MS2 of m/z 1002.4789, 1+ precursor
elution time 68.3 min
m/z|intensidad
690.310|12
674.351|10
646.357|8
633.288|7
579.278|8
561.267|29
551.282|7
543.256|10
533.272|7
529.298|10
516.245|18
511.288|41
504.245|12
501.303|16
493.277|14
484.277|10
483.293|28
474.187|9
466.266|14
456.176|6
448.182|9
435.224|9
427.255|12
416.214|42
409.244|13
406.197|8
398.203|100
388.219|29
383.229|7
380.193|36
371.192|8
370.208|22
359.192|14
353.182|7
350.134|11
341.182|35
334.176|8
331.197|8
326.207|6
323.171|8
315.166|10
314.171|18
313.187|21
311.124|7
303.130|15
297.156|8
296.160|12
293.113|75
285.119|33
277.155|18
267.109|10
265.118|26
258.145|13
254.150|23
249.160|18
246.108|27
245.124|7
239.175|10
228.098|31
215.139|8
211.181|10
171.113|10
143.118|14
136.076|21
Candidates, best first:
* GISGTIYEY: 98%
Modifications: none
Theoretical neutral mass: 1001.4706 Da
Precursor error: +1.0 ppm
Bonds covered: 6 of 8
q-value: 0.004
Order not fixed by the main ion series: G1-I2, E8-Y9
Matched peaks:
398.203 → b5-H2O
293.113 → y2-H2O
416.214 → b5
511.288 → b6-H2O
228.098 → int SGT-H2O
388.219 → a5
246.108 → int SGT
136.076 → imm Y
501.303 → a6
359.192 → int ISGT
143.118 → a2
258.145 → b3
529.298 → b6
171.113 → b2
315.166 → b4
674.351 → b7-H2O
435.224 → int GTIY
474.187 → y3
297.156 → b4-H2O
406.197 → int IYE
311.124 → y2
456.176 → y3-H2O

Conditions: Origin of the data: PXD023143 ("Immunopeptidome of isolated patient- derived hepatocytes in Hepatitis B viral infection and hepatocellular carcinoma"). Sample source (organism): Homo sapiens. Conditions of this sample: extract: HLA-I bound peptides (immunoprecipitation). The peptides were measured without protease digestion. Mass spectrometer: Orbitrap Fusion Lumos. Fragmentation method: HCD.